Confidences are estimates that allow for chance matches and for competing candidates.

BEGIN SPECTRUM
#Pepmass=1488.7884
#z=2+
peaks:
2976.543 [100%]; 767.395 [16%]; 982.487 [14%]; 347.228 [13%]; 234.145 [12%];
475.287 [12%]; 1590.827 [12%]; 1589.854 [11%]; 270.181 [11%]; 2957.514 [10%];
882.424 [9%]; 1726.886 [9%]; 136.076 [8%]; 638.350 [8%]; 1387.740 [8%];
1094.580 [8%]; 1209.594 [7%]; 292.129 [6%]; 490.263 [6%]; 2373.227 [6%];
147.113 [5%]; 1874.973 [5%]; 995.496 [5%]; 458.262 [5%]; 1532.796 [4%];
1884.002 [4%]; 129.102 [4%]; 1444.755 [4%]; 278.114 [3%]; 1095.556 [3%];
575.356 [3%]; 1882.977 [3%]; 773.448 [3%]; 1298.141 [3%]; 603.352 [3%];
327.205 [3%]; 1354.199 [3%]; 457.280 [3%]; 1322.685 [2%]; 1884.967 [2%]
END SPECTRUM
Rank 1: VGILGYGLSGSVFHGPLLDVLDEYQISK (prob. 99%)
Modified residues: none; Elemental formula: C138H214N32O41; Bonds covered: 17 of 27; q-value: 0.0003; Species: Bacillus subtilis; Observed mass: 2975.562 Da; Residues the ladder does not order: V1-I3, L4-Y6, G7-L8, S9-F13, P16-L17
Identified fragments:
ion	m/z
a2+	129.10
immonium Y	136.08
y1+	147.11
y2+	234.15
b3+	270.18
int. GYG	278.11
int. YQ	292.13
y3+	347.23
y4-H2O+	457.28
y4-NH3+	458.26
y4+	475.29
a6+	575.36
b6+	603.35
y5+	638.35
y6+	767.40
b8+	773.45
y7+	882.42
y8+	995.50
y9+	1094.58
y10+	1209.59
y11+	1322.69
y25++	1354.20
b14+	1387.74
b15+	1444.76
y13+	1532.80
y14+	1589.85
y15+	1726.89
b19+	1882.98

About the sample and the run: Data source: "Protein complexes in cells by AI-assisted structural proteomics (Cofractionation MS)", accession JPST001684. Species: Bacillus subtilis subsp. subtilis str. 168. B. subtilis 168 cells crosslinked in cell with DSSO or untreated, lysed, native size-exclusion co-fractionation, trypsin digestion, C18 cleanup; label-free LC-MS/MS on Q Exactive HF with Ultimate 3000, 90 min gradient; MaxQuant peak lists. Sample conditions: strain: 168. enzyme=trypsin.